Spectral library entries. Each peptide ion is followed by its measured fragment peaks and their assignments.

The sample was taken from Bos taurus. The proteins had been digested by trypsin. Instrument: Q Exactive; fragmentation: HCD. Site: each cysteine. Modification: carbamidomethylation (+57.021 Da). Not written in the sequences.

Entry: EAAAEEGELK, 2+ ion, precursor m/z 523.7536
143.082 42
147.113 134 y1+
155.081 50
173.092 127 a2+
175.119 104
183.076 28 b2-H2O+
185.092 30
192.102 39
193.098 52
201.087 116 b2+
201.123 27
213.087 66
215.830 71
215.857 110
216.099 28
219.112 30
226.118 65
237.123 999
244.093 35
245.077 36
251.103 35
254.114 68 b3-H2O+
258.145 41
260.197 54 y2+
265.117 87
272.125 33 b3+
279.098 39
286.149 26
297.155 42
303.177 45
303.979 50
316.114 30 int. EEG
325.150 39 b4-H2O+
380.145 72
401.216 34
446.261 55 y4+
449.218 30
466.237 108
466.730 63
528.316 63
537.277 209
572.354 26
575.302 106 y5+
617.288 40
629.366 26
648.313 41
666.322 275
673.394 41
686.333 46 y6-H2O+
704.347 131 y6+
716.394 103
732.322 41
763.331 34
764.328 43
772.327 57
775.383 113 y7+
781.347 877
802.444 67
812.363 26
845.396 42
846.417 142 y8+
901.375 39
944.407 58
945.427 27
P(correct): 0.99

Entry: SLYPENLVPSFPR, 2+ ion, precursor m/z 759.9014
147.113 108
155.081 86
169.097 50
171.112 52
173.129 173 a2+
175.119 53 y1+
185.165 52
186.124 154
199.107 68
199.181 51
201.088 59
201.124 206 b2+
214.119 57
215.629 619
226.118 46
227.103 101
229.119 72
267.148 46
272.171 71 y2+
303.974 127
330.146 64
341.145 124 int. PEN
401.180 60
404.154 77
419.189 68
454.228 187 int. PENL
508.273 46
525.303 49
536.269 52
553.299 171 int. PENLV
578.314 245 y10++
587.284 50
603.326 999 y5+
659.842 159 y11++
679.323 46
679.671 79
700.401 173
701.395 165
702.392 300 y6+
740.441 55
772.407 72
778.385 46
799.457 52
815.473 136 y7+
827.438 66
886.498 102
887.500 275
926.959 119
929.520 216 y8+
945.941 49
969.979 70
970.464 93
976.478 111
984.485 56
985.567 133
986.571 273
1018.511 50
1019.503 58
1033.037 89
1033.517 114
1058.560 86 y9+
1099.655 94
1155.619 545 y10+
1170.703 62
P(correct): 0.99